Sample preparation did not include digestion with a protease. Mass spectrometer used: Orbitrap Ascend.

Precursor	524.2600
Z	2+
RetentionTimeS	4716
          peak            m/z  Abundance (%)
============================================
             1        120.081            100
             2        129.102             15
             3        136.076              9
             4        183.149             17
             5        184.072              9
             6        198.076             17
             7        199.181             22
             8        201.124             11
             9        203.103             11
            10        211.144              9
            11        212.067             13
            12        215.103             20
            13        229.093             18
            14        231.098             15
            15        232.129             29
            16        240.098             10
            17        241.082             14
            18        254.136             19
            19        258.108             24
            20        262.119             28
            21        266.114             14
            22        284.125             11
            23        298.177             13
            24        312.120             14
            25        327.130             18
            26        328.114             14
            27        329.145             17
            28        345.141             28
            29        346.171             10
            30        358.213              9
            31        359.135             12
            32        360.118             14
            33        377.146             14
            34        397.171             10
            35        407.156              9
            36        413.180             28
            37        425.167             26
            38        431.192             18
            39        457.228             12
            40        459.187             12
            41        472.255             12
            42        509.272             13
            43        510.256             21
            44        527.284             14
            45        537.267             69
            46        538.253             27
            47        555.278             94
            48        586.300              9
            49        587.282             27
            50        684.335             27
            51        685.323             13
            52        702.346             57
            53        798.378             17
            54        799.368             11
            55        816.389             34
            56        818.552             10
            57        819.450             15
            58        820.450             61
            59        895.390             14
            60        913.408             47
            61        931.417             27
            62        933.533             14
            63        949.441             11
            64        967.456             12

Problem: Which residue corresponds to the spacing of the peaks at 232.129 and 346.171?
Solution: Gap of 114.042 observed, consistent with residue mass 114.043 for asparagine (N).

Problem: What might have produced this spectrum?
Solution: QESPLFNNV (0.99)

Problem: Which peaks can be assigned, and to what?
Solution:
imm(F) 120.08
internal PL-CO 183.15
internal PL 211.14
y2-NH3 215.10
internal NN 229.09
y2 232.13
b2-H2O 240.10
b2-NH3 241.08
b2 258.11
internal FN 262.12
internal SPL 298.18
b3-H2O 327.13
b3-NH3 328.11
y3-NH3 329.15
b3 345.14
y3 346.17
internal PLF 358.21
b4-NH3 425.17
internal PLFN 472.26
a5 527.28
b5-H2O 537.27
b5-NH3 538.25
b5 555.28
internal PLFNN 586.30
b6-H2O 684.34
b6-NH3 685.32
b6 702.35
b7-H2O 798.38
b7-NH3 799.37
b7 816.39
b8-NH3 913.41

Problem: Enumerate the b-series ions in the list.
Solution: b2, b3, b5, b6 and b7.

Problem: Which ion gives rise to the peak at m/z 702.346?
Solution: At m/z 702.346 the ion is b6, which denotes the first 6 residues (QESPLF), charge 1+.

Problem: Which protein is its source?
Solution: Vacuolar protein-sorting-associated protein 25 (VPS25, Q9BRG1), residues 55 to 63.